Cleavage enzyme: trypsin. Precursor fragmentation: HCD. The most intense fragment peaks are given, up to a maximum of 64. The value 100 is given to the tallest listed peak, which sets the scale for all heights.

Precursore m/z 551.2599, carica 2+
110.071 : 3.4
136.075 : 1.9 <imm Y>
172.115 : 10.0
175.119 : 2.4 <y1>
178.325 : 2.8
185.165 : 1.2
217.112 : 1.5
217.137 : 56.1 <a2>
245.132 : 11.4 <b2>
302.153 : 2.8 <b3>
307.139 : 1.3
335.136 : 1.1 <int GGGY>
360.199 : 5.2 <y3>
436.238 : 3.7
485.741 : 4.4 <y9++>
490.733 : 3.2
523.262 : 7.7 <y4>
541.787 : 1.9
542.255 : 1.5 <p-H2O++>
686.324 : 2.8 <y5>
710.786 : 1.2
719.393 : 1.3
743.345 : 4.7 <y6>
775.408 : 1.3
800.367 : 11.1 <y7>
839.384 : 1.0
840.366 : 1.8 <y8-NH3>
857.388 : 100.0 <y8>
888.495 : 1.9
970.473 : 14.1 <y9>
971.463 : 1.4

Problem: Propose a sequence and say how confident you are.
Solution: MLGGGYYGQR
Conf.: firm

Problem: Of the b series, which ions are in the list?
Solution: b2 and b3.